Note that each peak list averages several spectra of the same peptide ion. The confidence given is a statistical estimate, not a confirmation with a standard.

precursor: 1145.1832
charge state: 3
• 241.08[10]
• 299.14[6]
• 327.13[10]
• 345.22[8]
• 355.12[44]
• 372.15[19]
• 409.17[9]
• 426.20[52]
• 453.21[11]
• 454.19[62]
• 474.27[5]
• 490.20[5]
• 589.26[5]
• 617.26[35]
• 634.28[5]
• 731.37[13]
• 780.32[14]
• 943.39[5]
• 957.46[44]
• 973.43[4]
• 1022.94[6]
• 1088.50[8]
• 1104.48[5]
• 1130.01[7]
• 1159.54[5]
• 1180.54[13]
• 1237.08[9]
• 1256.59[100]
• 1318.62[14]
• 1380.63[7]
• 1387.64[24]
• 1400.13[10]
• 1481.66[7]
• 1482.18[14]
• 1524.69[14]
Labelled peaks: 345.22 is y3 +GIR; 474.27 is y4 +E; 731.37 is y7 +GAE; 957.46 is y9 +PE; 1088.50 is y10 +M; 1159.54 is y11 +A; 1256.59 is y12 +P; 1387.64 is y13 +M; 1524.69 is y14 +H; 1022.94 is y18++; 1130.01 is y20++ +TL; 1180.54 is y21++ +T; 1237.08 is y22++ +I; 1318.62 is y23++ +Y; 1400.13 is y24++ +Y; 1481.66 is y25++ +Y; 241.08 is b2-NH3; 355.12 is b3-H2O; 454.19 is b4-H2O; 617.26 is b5-H2O; 780.32 is b6-H2O; 943.39 is b7-H2O; 299.14 is int YY-CO; 327.13 is int YY; 426.20 is int VYY; 490.20 is int YYY; 589.26 is int VYYY; 1482.18 is y25++ isotope
Best candidate: QEN[+0.9840]VYYYITTLNENYHMPAMPEGAEEGIR
Confidence: almost certain
Modified residues: deamidation on N3; Formula: C151H221N37O51S2; Explained intensity: 90%; Protein: Pyruvate dehydrogenase E1 component (aceE, P0AFG8); Order not fixed by the main ion series: Q1-V4, T10-L11, N12-Y15, P21-E22, G23-E25, G27-R29

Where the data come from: The sample material stems from Escherichia coli. The data were collected using HCD fragmentation.